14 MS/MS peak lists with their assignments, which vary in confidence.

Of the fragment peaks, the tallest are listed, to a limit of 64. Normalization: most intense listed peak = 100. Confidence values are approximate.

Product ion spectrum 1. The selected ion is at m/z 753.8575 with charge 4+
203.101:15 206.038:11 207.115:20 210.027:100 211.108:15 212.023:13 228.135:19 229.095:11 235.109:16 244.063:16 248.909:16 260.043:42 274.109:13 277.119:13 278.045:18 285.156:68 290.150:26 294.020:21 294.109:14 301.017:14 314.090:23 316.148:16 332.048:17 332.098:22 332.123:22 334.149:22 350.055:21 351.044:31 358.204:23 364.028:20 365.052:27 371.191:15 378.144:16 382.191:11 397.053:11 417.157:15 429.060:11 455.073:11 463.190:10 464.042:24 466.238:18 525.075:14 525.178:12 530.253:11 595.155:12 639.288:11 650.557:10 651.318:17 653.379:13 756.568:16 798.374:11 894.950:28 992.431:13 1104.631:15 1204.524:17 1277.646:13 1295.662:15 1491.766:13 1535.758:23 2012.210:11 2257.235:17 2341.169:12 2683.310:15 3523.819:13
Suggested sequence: DEGYDWLIMTPGVGLDDKGDALGQQYR (60%)
Peaks accounted for:
203.101 15 ?
206.038 11 ?
207.115 20 ?
210.027 100 ?
211.108 15 ?
212.023 13 ?
228.135 19 ?
229.095 11 ?
235.109 16 ?
244.063 16 ?
248.909 16 ?
260.043 42 ?
274.109 13 ?
277.119 13 ?
278.045 18 ?
285.156 68 ?
290.150 26 ?
294.020 21 ?
294.109 14 ?
301.017 14 ?
314.090 23 ?
316.148 16 ?
332.048 17 ?
332.098 22 ?
332.123 22 ?
334.149 22 ?
350.055 21 ?
351.044 31 ?
358.204 23 ?
364.028 20 ?
365.052 27 ?
371.191 15 ?
378.144 16 ?
382.191 11 ?
397.053 11 ?
417.157 15 ?
429.060 11 ?
455.073 11 ?
463.190 10 ?
464.042 24 ?
466.238 18 y3
525.075 14 ?
525.178 12 ?
530.253 11 ?
595.155 12 ?
639.288 11 ?
650.557 10 ?
651.318 17 y5
653.379 13 ?
756.568 16 ?
798.374 11 ?
894.950 28 y17(2+)
992.431 13 b8
1104.631 15 ?
1204.524 17 ?
1277.646 13 ?
1295.662 15 ?
1491.766 13 ?
1535.758 23 ?
2012.210 11 ?
2257.235 17 ?
2341.169 12 ?
2683.310 15 ?
3523.819 13 ?

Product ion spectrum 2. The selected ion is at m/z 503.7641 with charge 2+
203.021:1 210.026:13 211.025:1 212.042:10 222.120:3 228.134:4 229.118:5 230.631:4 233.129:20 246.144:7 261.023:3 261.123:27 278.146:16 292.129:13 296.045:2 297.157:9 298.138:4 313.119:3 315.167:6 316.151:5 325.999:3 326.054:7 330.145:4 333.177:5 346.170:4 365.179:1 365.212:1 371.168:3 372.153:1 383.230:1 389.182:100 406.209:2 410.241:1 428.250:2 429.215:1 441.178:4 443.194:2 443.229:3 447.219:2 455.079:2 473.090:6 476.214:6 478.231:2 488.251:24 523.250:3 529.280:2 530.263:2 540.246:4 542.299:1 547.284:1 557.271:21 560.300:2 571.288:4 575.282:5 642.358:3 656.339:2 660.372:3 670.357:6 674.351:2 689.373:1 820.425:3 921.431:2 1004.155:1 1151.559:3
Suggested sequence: GGIM[Oxidation]TVVGEK (90%)
Peaks accounted for:
203.021 1 ?
210.026 13 ?
211.025 1 ?
212.042 10 ?
222.120 3 ?
228.134 4 b3
229.118 5 ?
230.631 4 ?
233.129 20 ?
246.144 7 ?
261.023 3 ?
261.123 27 ?
278.146 16 ?
292.129 13 ?
296.045 2 ?
297.157 9 ?
298.138 4 ?
313.119 3 ?
315.167 6 y3-H2O
316.151 5 y3-NH3
325.999 3 ?
326.054 7 ?
330.145 4 ?
333.177 5 y3
346.170 4 ?
365.179 1 ?
365.212 1 ?
371.168 3 ?
372.153 1 ?
383.230 1 ?
389.182 100 ?
406.209 2 ?
410.241 1 ?
428.250 2 ?
429.215 1 ?
441.178 4 ?
443.194 2 ?
443.229 3 ?
447.219 2 ?
455.079 2 ?
473.090 6 ?
476.214 6 b5
478.231 2 ?
488.251 24 ?
523.250 3 ?
529.280 2 ?
530.263 2 ?
540.246 4 ?
542.299 1 ?
547.284 1 a6
557.271 21 b6-H2O
560.300 2 ?
571.288 4 ?
575.282 5 b6
642.358 3 ?
656.339 2 b7-H2O
660.372 3 ?
670.357 6 ?
674.351 2 b7
689.373 1 ?
820.425 3 ?
921.431 2 ?
1004.155 1 ?
1151.559 3 ?

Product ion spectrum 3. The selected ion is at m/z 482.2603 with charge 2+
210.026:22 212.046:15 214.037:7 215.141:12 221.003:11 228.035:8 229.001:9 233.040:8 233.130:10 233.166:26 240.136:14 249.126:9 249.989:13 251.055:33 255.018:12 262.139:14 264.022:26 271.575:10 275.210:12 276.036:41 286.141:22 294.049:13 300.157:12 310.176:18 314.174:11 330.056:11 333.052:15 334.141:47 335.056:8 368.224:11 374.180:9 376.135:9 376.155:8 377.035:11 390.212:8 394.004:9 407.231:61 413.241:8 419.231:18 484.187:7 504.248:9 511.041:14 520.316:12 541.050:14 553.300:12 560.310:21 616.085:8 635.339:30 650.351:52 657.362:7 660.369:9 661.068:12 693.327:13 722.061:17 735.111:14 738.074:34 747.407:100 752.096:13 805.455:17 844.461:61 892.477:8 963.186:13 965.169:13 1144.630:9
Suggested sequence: ASGIDLPYK (90%)
Peaks accounted for:
210.026 22 ?
212.046 15 ?
214.037 7 ?
215.141 12 ?
221.003 11 ?
228.035 8 ?
229.001 9 ?
233.040 8 ?
233.130 10 ?
233.166 26 ?
240.136 14 ?
249.126 9 ?
249.989 13 ?
251.055 33 ?
255.018 12 ?
262.139 14 ?
264.022 26 ?
271.575 10 ?
275.210 12 ?
276.036 41 ?
286.141 22 ?
294.049 13 ?
300.157 12 ?
310.176 18 y2
314.174 11 ?
330.056 11 ?
333.052 15 ?
334.141 47 ?
335.056 8 ?
368.224 11 ?
374.180 9 ?
376.135 9 ?
376.155 8 ?
377.035 11 ?
390.212 8 ?
394.004 9 ?
407.231 61 y3
413.241 8 ?
419.231 18 ?
484.187 7 ?
504.248 9 ?
511.041 14 ?
520.316 12 y4
541.050 14 ?
553.300 12 ?
560.310 21 ?
616.085 8 ?
635.339 30 y5
650.351 52 ?
657.362 7 ?
660.369 9 ?
661.068 12 ?
693.327 13 ?
722.061 17 ?
735.111 14 ?
738.074 34 ?
747.407 100 ?
752.096 13 ?
805.455 17 y7
844.461 61 ?
892.477 8 y8
963.186 13 ?
965.169 13 ?
1144.630 9 ?

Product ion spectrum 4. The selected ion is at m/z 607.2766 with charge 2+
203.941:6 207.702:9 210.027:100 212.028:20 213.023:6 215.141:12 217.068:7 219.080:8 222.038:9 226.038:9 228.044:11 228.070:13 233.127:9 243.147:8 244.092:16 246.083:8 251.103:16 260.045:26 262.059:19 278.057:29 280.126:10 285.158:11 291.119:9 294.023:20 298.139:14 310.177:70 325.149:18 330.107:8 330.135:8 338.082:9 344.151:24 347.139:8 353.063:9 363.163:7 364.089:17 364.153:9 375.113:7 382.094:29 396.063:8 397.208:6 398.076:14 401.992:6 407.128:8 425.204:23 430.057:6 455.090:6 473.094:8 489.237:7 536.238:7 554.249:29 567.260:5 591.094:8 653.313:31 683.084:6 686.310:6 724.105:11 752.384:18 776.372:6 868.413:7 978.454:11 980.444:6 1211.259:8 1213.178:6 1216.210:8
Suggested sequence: SMQDVVEDYK (99%)
Peaks accounted for:
203.941 6 ?
207.702 9 ?
210.027 100 ?
212.028 20 ?
213.023 6 ?
215.141 12 ?
217.068 7 ?
219.080 8 b2
222.038 9 ?
226.038 9 ?
228.044 11 ?
228.070 13 ?
233.127 9 ?
243.147 8 ?
244.092 16 ?
246.083 8 ?
251.103 16 ?
260.045 26 ?
262.059 19 ?
278.057 29 ?
280.126 10 ?
285.158 11 ?
291.119 9 ?
294.023 20 ?
298.139 14 ?
310.177 70 y2
325.149 18 ?
330.107 8 ?
330.135 8 ?
338.082 9 ?
344.151 24 ?
347.139 8 b3
353.063 9 ?
363.163 7 ?
364.089 17 ?
364.153 9 ?
375.113 7 ?
382.094 29 ?
396.063 8 ?
397.208 6 ?
398.076 14 ?
401.992 6 ?
407.128 8 ?
425.204 23 y3
430.057 6 ?
455.090 6 ?
473.094 8 ?
489.237 7 y8-H2O(2+)
536.238 7 y4-H2O
554.249 29 y4
567.260 5 ?
591.094 8 ?
653.313 31 y5
683.084 6 ?
686.310 6 ?
724.105 11 ?
752.384 18 y6
776.372 6 ?
868.413 7 ?
978.454 11 ?
980.444 6 ?
1211.259 8 ?
1213.178 6 ?
1216.210 8 ?

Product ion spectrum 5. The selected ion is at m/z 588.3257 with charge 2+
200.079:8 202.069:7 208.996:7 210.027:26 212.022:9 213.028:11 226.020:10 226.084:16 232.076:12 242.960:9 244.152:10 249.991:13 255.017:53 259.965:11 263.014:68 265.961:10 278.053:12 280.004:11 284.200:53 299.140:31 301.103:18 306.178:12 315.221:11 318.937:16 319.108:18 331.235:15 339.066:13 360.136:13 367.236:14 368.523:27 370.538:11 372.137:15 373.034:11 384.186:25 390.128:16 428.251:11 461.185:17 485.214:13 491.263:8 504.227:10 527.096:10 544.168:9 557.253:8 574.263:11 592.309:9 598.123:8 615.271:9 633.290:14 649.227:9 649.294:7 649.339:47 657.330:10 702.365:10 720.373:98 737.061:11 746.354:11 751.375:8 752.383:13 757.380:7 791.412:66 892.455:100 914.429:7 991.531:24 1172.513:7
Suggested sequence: ALVTAAGTC[Carbamidomethyl]AIK (99%)
Peaks accounted for:
200.079 8 ?
202.069 7 ?
208.996 7 ?
210.027 26 ?
212.022 9 ?
213.028 11 ?
226.020 10 ?
226.084 16 ?
232.076 12 ?
242.960 9 ?
244.152 10 ?
249.991 13 ?
255.017 53 ?
259.965 11 ?
263.014 68 ?
265.961 10 ?
278.053 12 ?
280.004 11 ?
284.200 53 b3
299.140 31 ?
301.103 18 ?
306.178 12 ?
315.221 11 ?
318.937 16 ?
319.108 18 internal-GTC[Carbamidomethyl]
331.235 15 y3
339.066 13 ?
360.136 13 ?
367.236 14 b4-H2O
368.523 27 ?
370.538 11 ?
372.137 15 ?
373.034 11 ?
384.186 25 ?
390.128 16 ?
428.251 11 ?
461.185 17 ?
485.214 13 ?
491.263 8 y4
504.227 10 ?
527.096 10 ?
544.168 9 ?
557.253 8 ?
574.263 11 ?
592.309 9 y5
598.123 8 ?
615.271 9 ?
633.290 14 ?
649.227 9 ?
649.294 7 ?
649.339 47 y6
657.330 10 ?
702.365 10 y7-H2O
720.373 98 y7
737.061 11 ?
746.354 11 ?
751.375 8 ?
752.383 13 ?
757.380 7 ?
791.412 66 y8
892.455 100 y9
914.429 7 ?
991.531 24 y10
1172.513 7 ?

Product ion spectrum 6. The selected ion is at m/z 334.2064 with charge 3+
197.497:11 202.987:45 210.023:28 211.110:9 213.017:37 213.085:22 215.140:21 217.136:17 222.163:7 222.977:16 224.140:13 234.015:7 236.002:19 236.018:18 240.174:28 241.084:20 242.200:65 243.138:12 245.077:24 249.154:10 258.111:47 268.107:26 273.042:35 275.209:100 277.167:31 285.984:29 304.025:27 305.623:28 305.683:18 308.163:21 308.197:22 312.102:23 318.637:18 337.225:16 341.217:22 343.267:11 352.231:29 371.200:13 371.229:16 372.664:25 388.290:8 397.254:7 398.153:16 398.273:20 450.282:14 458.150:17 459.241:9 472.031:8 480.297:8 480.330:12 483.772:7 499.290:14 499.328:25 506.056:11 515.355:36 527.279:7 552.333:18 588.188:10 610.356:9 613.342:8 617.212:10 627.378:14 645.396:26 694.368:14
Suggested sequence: EILEQLKK (35%)
Peaks accounted for:
197.497 11 ?
202.987 45 ?
210.023 28 ?
211.110 9 ?
213.017 37 ?
213.085 22 ?
215.140 21 a2
217.136 17 ?
222.163 7 ?
222.977 16 ?
224.140 13 ?
234.015 7 ?
236.002 19 ?
236.018 18 ?
240.174 28 ?
241.084 20 ?
242.200 65 ?
243.138 12 b2
245.077 24 ?
249.154 10 ?
258.111 47 ?
268.107 26 ?
273.042 35 ?
275.209 100 y2
277.167 31 ?
285.984 29 ?
304.025 27 ?
305.623 28 ?
305.683 18 ?
308.163 21 ?
308.197 22 ?
312.102 23 ?
318.637 18 ?
337.225 16 ?
341.217 22 ?
343.267 11 ?
352.231 29 ?
371.200 13 ?
371.229 16 y6-NH3(2+)
372.664 25 ?
388.290 8 y3
397.254 7 ?
398.153 16 ?
398.273 20 ?
450.282 14 ?
458.150 17 ?
459.241 9 ?
472.031 8 ?
480.297 8 ?
480.330 12 ?
483.772 7 ?
499.290 14 ?
499.328 25 y4-NH3
506.056 11 ?
515.355 36 ?
527.279 7 ?
552.333 18 ?
588.188 10 ?
610.356 9 ?
613.342 8 ?
617.212 10 ?
627.378 14 y5-H2O
645.396 26 y5
694.368 14 ?

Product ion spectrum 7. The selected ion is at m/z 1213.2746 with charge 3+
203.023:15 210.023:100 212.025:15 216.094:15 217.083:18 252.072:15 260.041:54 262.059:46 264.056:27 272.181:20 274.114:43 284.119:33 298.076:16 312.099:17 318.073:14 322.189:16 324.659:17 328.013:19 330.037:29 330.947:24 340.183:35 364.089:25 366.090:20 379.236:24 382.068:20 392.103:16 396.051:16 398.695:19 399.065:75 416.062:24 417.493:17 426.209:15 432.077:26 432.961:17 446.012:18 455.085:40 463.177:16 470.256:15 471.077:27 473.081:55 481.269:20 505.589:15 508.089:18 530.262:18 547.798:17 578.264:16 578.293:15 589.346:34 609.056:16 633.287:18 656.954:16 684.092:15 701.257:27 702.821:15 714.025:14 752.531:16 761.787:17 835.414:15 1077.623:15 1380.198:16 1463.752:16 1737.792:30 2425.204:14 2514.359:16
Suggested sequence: TNPDARPIVLVPELSEGLPGVNTSSGSGSEVGTGGMR (25%)
Peaks accounted for:
203.023 15 ?
210.023 100 ?
212.025 15 ?
216.094 15 b2
217.083 18 ?
252.072 15 ?
260.041 54 ?
262.059 46 ?
264.056 27 ?
272.181 20 ?
274.114 43 ?
284.119 33 ?
298.076 16 ?
312.099 17 ?
318.073 14 ?
322.189 16 ?
324.659 17 ?
328.013 19 ?
330.037 29 ?
330.947 24 ?
340.183 35 ?
364.089 25 ?
366.090 20 ?
379.236 24 ?
382.068 20 ?
392.103 16 ?
396.051 16 ?
398.695 19 ?
399.065 75 ?
416.062 24 ?
417.493 17 ?
426.209 15 ?
432.077 26 ?
432.961 17 ?
446.012 18 ?
455.085 40 ?
463.177 16 ?
470.256 15 ?
471.077 27 ?
473.081 55 ?
481.269 20 ?
505.589 15 ?
508.089 18 ?
530.262 18 ?
547.798 17 ?
578.264 16 y6
578.293 15 ?
589.346 34 ?
609.056 16 ?
633.287 18 ?
656.954 16 ?
684.092 15 ?
701.257 27 ?
702.821 15 ?
714.025 14 ?
752.531 16 ?
761.787 17 ?
835.414 15 ?
1077.623 15 b10
1380.198 16 ?
1463.752 16 ?
1737.792 30 ?
2425.204 14 ?
2514.359 16 ?

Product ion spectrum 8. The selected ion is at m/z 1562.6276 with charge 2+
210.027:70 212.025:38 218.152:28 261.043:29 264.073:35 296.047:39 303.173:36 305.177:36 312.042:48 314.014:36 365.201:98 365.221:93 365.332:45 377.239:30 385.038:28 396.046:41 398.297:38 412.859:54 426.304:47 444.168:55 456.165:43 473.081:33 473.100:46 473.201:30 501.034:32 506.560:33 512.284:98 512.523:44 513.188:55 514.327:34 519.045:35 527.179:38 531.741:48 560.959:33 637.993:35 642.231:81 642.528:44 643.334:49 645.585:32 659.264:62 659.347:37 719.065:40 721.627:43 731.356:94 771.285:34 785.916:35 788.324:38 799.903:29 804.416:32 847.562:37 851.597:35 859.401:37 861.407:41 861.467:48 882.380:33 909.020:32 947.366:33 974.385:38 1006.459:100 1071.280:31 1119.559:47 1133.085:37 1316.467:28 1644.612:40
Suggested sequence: QESQGEEGENNEGEEDEDIFESMFFAK (90%)
Peaks accounted for:
210.027 70 ?
212.025 38 ?
218.152 28 y2
261.043 29 ?
264.073 35 ?
296.047 39 ?
303.173 36 ?
305.177 36 ?
312.042 48 ?
314.014 36 ?
365.201 98 ?
365.221 93 y3
365.332 45 ?
377.239 30 ?
385.038 28 ?
396.046 41 ?
398.297 38 ?
412.859 54 ?
426.304 47 ?
444.168 55 ?
456.165 43 b4-NH3
473.081 33 ?
473.100 46 ?
473.201 30 b4
501.034 32 ?
506.560 33 ?
512.284 98 y4
512.523 44 ?
513.188 55 b5-NH3
514.327 34 ?
519.045 35 ?
527.179 38 ?
531.741 48 ?
560.959 33 ?
637.993 35 ?
642.231 81 b6-NH3
642.528 44 ?
643.334 49 y5
645.585 32 ?
659.264 62 b6
659.347 37 ?
719.065 40 ?
721.627 43 ?
731.356 94 ?
771.285 34 b7-NH3
785.916 35 ?
788.324 38 ?
799.903 29 ?
804.416 32 ?
847.562 37 ?
851.597 35 ?
859.401 37 y7
861.407 41 ?
861.467 48 ?
882.380 33 ?
909.020 32 ?
947.366 33 ?
974.385 38 b9
1006.459 100 y8
1071.280 31 ?
1119.559 47 y9
1133.085 37 ?
1316.467 28 ?
1644.612 40 ?

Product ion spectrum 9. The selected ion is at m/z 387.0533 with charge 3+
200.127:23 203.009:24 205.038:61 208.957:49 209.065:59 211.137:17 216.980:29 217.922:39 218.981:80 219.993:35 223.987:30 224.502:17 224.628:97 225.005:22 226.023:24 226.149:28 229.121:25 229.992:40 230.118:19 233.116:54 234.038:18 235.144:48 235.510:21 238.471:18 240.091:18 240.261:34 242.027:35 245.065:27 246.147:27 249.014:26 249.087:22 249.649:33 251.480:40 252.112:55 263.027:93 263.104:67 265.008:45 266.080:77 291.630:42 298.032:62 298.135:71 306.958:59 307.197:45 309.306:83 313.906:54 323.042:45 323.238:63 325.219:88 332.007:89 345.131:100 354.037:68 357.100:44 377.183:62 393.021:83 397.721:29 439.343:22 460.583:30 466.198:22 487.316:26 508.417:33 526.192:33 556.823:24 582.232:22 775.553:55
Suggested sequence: not identified

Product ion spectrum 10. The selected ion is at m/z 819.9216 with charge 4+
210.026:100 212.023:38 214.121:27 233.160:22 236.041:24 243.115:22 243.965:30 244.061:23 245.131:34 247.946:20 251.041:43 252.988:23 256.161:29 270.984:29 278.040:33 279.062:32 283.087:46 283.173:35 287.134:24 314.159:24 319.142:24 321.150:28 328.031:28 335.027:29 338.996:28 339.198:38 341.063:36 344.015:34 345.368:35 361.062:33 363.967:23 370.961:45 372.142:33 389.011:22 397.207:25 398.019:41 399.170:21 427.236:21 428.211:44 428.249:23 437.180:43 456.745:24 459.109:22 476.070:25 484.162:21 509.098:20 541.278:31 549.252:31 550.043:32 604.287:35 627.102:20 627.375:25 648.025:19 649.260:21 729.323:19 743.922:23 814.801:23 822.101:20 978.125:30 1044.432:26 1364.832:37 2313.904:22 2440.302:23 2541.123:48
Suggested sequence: TSIANALAGELQVPFISISAPSVVSGMSGESEK (60%)
Peaks accounted for:
210.026 100 ?
212.023 38 ?
214.121 27 ?
233.160 22 ?
236.041 24 ?
243.115 22 ?
243.965 30 ?
244.061 23 ?
245.131 34 ?
247.946 20 ?
251.041 43 ?
252.988 23 ?
256.161 29 ?
270.984 29 ?
278.040 33 ?
279.062 32 ?
283.087 46 ?
283.173 35 ?
287.134 24 ?
314.159 24 ?
319.142 24 ?
321.150 28 ?
328.031 28 ?
335.027 29 ?
338.996 28 ?
339.198 38 ?
341.063 36 ?
344.015 34 ?
345.368 35 ?
361.062 33 ?
363.967 23 ?
370.961 45 ?
372.142 33 ?
389.011 22 ?
397.207 25 ?
398.019 41 ?
399.170 21 ?
427.236 21 ?
428.211 44 ?
428.249 23 ?
437.180 43 ?
456.745 24 ?
459.109 22 ?
476.070 25 ?
484.162 21 ?
509.098 20 ?
541.278 31 ?
549.252 31 y5
550.043 32 ?
604.287 35 ?
627.102 20 ?
627.375 25 ?
648.025 19 ?
649.260 21 ?
729.323 19 ?
743.922 23 ?
814.801 23 ?
822.101 20 ?
978.125 30 ?
1044.432 26 ?
1364.832 37 ?
2313.904 22 ?
2440.302 23 ?
2541.123 48 ?

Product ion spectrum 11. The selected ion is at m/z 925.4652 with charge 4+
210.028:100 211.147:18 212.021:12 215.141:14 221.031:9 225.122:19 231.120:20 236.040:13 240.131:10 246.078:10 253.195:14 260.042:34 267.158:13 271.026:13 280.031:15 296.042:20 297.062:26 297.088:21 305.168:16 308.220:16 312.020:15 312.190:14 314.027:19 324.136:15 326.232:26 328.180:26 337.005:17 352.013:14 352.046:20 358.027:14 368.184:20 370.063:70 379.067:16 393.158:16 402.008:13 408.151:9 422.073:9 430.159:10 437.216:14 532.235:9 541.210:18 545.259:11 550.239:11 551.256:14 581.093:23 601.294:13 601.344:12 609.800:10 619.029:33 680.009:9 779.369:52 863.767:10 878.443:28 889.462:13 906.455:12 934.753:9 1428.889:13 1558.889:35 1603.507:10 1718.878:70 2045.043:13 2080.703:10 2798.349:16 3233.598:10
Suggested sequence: unassigned

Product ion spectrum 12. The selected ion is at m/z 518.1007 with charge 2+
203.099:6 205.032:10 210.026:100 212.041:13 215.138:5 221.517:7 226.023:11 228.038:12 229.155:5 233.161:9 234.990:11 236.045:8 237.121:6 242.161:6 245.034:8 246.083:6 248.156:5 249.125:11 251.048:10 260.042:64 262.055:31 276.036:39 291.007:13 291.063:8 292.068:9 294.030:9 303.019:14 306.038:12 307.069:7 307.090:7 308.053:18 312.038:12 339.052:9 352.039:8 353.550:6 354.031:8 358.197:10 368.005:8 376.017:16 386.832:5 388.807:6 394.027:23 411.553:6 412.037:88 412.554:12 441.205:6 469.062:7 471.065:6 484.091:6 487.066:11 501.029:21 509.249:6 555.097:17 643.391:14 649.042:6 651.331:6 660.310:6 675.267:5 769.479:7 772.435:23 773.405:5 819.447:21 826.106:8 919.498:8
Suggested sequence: none found

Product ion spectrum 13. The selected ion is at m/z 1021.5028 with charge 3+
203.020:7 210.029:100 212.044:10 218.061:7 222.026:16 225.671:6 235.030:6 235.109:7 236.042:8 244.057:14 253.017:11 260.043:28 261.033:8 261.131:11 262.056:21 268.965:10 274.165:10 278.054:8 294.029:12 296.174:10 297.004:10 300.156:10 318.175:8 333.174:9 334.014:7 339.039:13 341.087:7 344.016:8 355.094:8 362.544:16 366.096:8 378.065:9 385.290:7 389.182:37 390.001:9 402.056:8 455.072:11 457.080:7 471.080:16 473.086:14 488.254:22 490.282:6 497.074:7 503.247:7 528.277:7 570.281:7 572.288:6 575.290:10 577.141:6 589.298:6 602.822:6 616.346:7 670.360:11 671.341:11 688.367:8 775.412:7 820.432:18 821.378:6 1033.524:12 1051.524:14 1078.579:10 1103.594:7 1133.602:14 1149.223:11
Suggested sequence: unidentified

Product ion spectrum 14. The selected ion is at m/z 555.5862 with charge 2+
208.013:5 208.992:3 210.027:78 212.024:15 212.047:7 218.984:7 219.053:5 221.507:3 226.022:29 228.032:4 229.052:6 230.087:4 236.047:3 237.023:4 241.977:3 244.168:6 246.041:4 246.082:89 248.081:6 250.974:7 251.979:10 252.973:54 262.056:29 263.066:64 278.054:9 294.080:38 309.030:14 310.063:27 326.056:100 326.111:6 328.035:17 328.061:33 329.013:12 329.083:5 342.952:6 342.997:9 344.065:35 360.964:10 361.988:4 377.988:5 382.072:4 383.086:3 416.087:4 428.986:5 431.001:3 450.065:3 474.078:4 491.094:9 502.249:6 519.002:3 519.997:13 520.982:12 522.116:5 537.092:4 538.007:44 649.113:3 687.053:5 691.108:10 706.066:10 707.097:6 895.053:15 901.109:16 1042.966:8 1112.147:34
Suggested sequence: unassigned

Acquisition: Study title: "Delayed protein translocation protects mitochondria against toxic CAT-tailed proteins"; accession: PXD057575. The sample originates from Saccharomyces cerevisiae. The study screens yeast for factors in mitochondrial ribosome-associated quality control and asks how Pth2, an outer mitochondrial membrane peptidyl-tRNA hydrolase, affects aggregation of CAT-tailed mitochondrial proteins. The protein sample was treated with trypsin for digestion. Instrument of acquisition: impact II. Charge deconvolution was applied to those fragments whose charge was readable.